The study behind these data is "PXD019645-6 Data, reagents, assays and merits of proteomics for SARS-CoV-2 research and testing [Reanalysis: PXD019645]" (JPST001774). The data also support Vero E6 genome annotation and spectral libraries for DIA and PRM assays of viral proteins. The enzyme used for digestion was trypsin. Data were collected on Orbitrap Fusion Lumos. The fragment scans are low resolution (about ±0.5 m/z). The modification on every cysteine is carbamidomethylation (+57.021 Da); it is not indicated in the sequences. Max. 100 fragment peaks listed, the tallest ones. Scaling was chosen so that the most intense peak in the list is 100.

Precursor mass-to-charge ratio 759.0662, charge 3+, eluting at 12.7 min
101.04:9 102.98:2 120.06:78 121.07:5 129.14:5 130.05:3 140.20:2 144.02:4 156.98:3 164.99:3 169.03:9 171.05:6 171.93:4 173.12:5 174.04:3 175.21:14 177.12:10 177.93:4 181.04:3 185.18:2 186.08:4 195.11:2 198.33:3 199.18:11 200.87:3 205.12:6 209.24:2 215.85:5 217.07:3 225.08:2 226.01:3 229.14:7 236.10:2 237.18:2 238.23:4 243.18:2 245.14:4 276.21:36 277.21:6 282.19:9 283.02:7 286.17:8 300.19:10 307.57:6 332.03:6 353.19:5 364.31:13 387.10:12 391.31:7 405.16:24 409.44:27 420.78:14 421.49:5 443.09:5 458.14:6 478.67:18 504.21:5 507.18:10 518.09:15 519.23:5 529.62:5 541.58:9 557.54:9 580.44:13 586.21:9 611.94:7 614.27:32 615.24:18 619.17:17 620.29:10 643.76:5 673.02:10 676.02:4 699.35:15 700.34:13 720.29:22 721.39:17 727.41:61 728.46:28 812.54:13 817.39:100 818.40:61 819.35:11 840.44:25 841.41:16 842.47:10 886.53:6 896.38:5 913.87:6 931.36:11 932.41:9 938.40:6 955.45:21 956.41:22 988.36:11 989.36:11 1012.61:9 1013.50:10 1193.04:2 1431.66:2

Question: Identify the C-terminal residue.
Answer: Arginine (R)

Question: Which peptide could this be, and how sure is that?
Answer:
#1 RPVGGFLLDGFQGNPTTLETR (very strong, 99%)

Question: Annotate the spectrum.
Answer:
120.06,immonium F
129.14,a1+
177.12,b3++
226.01,a2+
236.10,b2-H2O+
276.21,y2+
307.57,b6++
353.19,b3+
364.31,b7++
387.10,y3-H2O+
405.16,y3+
409.44,y7++
420.78,b8++
478.67,b9++
507.18,b10++
518.09,y4+
519.23,y4+ isotope
580.44,b11++
614.27,b6+
619.17,y5+
673.02,b13++
699.35,a7+
720.29,y6+
727.41,b7+
728.46,b7+ isotope
817.39,y7+
818.40,y7+ isotope
840.44,b8+
841.41,b8+ isotope
931.36,y8+
932.41,y8+ isotope
938.40,b9-NH3+
955.45,b9+
988.36,y9+
1012.61,b10+

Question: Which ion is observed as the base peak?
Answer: Peak m/z 817.39 -> y7+: the last 7 residues (PTTLETR), charge 1+.